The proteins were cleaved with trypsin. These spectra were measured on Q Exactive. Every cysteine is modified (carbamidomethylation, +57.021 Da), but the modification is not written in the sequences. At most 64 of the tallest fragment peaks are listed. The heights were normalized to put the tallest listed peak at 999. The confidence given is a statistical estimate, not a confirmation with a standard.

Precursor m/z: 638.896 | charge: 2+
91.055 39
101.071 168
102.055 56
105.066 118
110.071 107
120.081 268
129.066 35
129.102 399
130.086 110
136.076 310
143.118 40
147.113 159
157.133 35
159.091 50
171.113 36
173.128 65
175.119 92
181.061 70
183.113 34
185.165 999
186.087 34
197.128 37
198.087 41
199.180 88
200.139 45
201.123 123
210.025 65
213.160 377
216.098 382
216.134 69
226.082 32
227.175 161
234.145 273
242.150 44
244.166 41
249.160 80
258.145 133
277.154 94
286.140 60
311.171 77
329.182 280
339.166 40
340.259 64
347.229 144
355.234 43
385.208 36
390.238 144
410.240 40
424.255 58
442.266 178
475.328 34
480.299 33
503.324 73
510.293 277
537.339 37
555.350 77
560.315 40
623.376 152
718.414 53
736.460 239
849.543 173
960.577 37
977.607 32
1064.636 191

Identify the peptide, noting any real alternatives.
VLSQILIYLSK
Estimated confidence: 0.99

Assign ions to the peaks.
185.17,a(2)
129.10,y(1)-H2O
216.10,int SQ
213.16,b(2)
136.08,immonium Y
329.18,int LSQ
510.29,y(4)
234.15,y(2)
736.46,y(6)
1064.64,y(9)
442.27,int LSQI
849.54,y(7)
101.07,immonium Q
227.18,int IL
147.11,y(1)
623.38,y(5)
347.23,y(3)
390.24,int LIY
201.12,int LS
130.09,y(1)-NH3
277.15,int IY
199.18,int IL-CO
249.16,int IY-CO
311.17,int LSQ-H2O
503.32,int ILIY
216.13,y(2)-H2O
173.13,int LS-CO
340.26,int ILI
242.15,int QI
355.23,int QIL
198.09,int SQ-H2O
410.24,b(4)-H2O
960.58,y(8)-NH3
183.11,int LS-H2O
480.30,y(8)-H2O++
977.61,y(8)

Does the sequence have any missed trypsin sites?
Missed sites: 0.